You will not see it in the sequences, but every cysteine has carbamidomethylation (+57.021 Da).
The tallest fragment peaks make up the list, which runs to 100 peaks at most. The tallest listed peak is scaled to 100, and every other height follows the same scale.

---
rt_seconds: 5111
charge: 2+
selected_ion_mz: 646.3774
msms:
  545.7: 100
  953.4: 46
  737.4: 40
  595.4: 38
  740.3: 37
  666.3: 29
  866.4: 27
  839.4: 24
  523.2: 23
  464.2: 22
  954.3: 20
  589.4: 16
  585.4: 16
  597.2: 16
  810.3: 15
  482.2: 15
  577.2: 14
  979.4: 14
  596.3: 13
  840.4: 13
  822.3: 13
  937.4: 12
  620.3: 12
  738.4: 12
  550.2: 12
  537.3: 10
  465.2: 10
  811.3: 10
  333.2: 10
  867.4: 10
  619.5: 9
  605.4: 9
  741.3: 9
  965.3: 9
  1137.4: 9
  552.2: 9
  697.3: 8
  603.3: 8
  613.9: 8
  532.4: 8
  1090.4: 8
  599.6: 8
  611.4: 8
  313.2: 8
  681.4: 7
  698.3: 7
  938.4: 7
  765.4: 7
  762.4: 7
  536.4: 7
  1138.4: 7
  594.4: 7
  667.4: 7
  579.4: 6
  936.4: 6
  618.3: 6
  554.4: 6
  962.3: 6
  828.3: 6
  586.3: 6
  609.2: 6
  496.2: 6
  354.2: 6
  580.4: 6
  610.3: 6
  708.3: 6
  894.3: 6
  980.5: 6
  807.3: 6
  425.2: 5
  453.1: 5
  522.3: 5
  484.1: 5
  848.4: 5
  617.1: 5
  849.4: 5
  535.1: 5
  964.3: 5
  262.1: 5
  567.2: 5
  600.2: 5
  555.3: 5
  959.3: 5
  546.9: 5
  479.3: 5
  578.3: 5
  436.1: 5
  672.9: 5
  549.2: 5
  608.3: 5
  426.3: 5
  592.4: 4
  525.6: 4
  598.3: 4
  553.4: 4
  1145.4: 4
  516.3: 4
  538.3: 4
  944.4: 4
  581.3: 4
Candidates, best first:
#1 LAQLEAALQQAK(+8.01) (prob. 0.99)
Modified residues: a heavy SILAC label on K12
Elemental formula: C50[13C]6H98N14[15N]2O18
Monoisotopic mass: 1290.7387 Da
Error: +1.2 ppm
Explained intensity: 30%
Cleavages seen: 8 of 11
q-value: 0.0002
From protein: Keratin, type II cytoskeletal 80 (KRT80, Q6KB66)
Location: 345-356
Fragment matches: y3 = 354.2 | y4 = 482.2 | y5 = 595.4 | y6 = 666.3 | y7 = 737.4 | y8 = 866.4 | y9 = 979.4 | b3 = 313.2 | b5 = 555.3 | b7 = 697.3 | b8 = 810.3 | b11 = 1137.4 | y4-H2O = 464.2 | y8-H2O = 848.4 | b5-H2O = 537.3 | b6-H2O = 608.3 | b6-NH3 = 609.2 | y5 13C = 596.3 | y6 13C = 667.4 | y7 13C = 738.4 | b8 13C = 811.3 | y8 13C = 867.4 | y9 13C = 980.5 | b11 13C = 1138.4

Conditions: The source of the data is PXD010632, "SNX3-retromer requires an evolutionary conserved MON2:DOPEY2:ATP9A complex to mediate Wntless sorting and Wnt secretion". The sample derives from Homo sapiens. Sample conditions: strain: RPE-1; material: cell lysate; extract: GFP nanotrap immunoprecipitation; silac channels: GFP (light), GFP-SNX3 (medium), GFP-SNX12 (heavy). Peptides were generated by digestion with trypsin. Fragmentation was carried out by CID, with LTQ Orbitrap Velos as the instrument. Fragments were measured at unit resolution, so match them within 0.5 m/z.